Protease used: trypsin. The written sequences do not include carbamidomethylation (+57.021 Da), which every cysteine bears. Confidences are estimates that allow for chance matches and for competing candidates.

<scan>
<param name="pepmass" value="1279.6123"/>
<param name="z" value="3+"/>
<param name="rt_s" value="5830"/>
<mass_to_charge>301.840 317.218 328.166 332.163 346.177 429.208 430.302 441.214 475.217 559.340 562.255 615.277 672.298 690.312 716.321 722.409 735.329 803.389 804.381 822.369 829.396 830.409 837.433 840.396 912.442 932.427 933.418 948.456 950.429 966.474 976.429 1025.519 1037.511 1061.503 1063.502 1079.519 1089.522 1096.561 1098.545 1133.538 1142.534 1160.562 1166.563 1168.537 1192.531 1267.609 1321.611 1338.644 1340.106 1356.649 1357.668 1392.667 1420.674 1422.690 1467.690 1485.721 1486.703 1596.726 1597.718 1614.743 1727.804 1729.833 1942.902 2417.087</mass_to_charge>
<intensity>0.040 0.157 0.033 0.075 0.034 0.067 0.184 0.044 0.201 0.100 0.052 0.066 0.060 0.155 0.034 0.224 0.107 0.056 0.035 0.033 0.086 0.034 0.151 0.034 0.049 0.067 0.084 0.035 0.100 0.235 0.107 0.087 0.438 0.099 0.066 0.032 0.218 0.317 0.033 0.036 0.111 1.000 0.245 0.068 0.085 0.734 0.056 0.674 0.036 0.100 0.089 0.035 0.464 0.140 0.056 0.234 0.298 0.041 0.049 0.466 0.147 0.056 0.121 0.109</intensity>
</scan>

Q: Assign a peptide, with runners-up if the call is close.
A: KQGDGETIM[Oxidation]LAPYPTFESQLEFATEAEDYELGLK (99%)

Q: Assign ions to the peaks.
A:
- b11, 1160.562
- y11, 1267.609
- y12, 1338.644
- y14, 1614.743
- b13, 1420.674
- y9, 1037.511
- b11-CH4SO, 1096.561
- y10, 1166.563
- y8, 966.474
- y13, 1485.721
- y6, 722.409
- b10, 1089.522
- int. PTFE, 475.217
- y4, 430.302
- y3, 317.218
- int. PTFESQ, 690.312
- y7, 837.433
- y15, 1727.804
- y25-NH3^2+, 1422.690
- y17, 1942.902
- b11-H2O, 1142.534
- b9, 976.429
- int. PYPTFE, 735.329
- y5, 559.340
- b10-CH4SO, 1025.519
- b8, 829.396
- int. M[Oxidation]LA, 332.163
- b4, 429.208
- b6, 615.277
- y12-NH3, 1321.611
- y13-H2O, 1467.690
- b9-CH4SO, 912.442
- y14-NH3, 1597.718
- y14-H2O, 1596.726
- y8-H2O, 948.456
- b7, 716.321
- int. PTF, 346.177
- int. PTF-H2O, 328.166

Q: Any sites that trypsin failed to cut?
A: 1 missed, following K1.

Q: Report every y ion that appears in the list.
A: y3, y4, y5, y6, y7, y8, y9, y10, y11, y12, y13, y14, y15 and y17.